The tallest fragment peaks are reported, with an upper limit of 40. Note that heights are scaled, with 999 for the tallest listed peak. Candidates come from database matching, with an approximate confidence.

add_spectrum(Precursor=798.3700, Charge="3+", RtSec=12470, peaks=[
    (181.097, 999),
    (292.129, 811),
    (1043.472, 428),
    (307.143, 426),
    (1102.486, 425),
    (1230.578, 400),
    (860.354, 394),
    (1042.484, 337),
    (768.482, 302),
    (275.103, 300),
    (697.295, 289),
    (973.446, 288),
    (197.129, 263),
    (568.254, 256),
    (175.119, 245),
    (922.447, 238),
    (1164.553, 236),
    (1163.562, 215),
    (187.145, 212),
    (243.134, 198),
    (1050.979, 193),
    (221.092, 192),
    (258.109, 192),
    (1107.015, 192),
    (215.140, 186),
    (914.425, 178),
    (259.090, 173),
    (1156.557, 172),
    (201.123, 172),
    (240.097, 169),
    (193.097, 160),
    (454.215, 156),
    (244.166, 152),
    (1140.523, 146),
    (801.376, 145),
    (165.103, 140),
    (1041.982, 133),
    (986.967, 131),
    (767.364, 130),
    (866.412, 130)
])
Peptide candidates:
1) YQQELEEEIKELYENFC(cam)K picked at isotope +1, 85%
2) YQQ(deam)ELEEEIKELYENFC(cam)K, 5%
PTMs: carbamidomethylation on C17
Cleavages seen: 12 of 17
Precursor neutral mass: 2392.088 Da (M+1 peak)
Matched peaks, taking the likeliest candidate:
y2 +C(cam)K	307.143
y3 +F	454.215
y4 +N	568.254
y5 +E	697.295
y6 +Y	860.354
y7 +L	973.446
y8 +E	1102.486
y9 +K	1230.578
y12²⁺ +EEI	801.376
y14²⁺ +LE	922.447
y15²⁺ +E	986.967
y16²⁺ +Q	1050.979
b2 +YQ	292.129
b16²⁺	1043.472
y16-H2O²⁺	1041.982
y16-NH3²⁺	1042.484
b2-NH3	275.103
EL-CO internal	215.140
QE-H2O internal	240.097
EL internal	243.134
QE internal	258.109
EE internal	259.090

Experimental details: Organism of origin: Homo sapiens. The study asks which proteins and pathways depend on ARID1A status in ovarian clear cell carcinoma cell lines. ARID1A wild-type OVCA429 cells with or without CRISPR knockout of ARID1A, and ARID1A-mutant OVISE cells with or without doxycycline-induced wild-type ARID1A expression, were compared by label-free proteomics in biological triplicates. Digestion: trypsin. Method used for fragmentation: HCD.